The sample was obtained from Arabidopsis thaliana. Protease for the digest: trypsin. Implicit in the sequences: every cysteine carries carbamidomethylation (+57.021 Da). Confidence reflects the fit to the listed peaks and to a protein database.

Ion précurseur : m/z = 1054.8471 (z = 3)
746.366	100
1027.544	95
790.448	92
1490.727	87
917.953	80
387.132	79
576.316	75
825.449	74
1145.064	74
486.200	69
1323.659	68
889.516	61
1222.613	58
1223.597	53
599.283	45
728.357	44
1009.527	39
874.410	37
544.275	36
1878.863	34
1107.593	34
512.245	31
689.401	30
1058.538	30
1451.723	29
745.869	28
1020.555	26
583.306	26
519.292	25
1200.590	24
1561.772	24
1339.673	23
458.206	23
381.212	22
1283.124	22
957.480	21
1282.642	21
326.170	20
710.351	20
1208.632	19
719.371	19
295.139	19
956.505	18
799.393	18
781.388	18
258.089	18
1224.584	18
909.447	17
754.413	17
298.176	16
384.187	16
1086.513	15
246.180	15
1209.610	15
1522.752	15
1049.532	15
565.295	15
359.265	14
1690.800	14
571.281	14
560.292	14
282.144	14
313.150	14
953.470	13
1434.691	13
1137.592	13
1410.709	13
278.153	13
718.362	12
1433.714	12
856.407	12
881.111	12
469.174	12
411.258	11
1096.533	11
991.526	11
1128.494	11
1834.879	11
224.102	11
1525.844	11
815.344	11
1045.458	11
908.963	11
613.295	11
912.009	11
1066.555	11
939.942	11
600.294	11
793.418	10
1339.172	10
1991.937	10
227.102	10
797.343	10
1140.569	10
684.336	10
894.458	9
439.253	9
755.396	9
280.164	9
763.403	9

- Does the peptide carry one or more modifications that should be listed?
  No modifications to list.

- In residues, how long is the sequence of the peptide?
  It contains 28 residues.

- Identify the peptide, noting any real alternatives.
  {"CPEVLFQPSLIGMEAPGIHETTYNSIMK": "99%"}

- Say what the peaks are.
  746.366 is b6, 1490.727 is y13, 387.132 is b3, 1145.064 is y21^2, 486.200 is b4, 1323.659 is b12-H2O, 599.283 is b5, 874.410 is b7, 1878.863 is y17, 745.869 is y13^2, 1200.590 is y22-NH3^2, 1561.772 is y14, 1339.673 is y24^2 M+1, 458.206 is a4, 957.480 is y8, 1282.642 is y23^2, 326.170 is internal PEV, 295.139 is internal QPS-H2O, 781.388 is y14^2, 258.089 is b2, 298.176 is internal PSL, 1086.513 is y9, 1690.800 is y15, 313.150 is internal QPS, 953.470 is b8-H2O, 1434.691 is b26-NH3^2, 278.153 is y2, 718.362 is a6, 856.407 is y7, 411.258 is internal PSLI, 1096.533 is y20^2, 939.942 is y17^2, 1339.172 is y24^2, 1991.937 is y18, 439.253 is internal PEVL, 280.164 is internal PSL-H2O

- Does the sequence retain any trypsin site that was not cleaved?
  Zero missed sites.

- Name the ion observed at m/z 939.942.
  Peak at m/z 939.942, assigned y17^2: the last 17 residues (GMEAPGIHETTYNSIMK), charge 2+.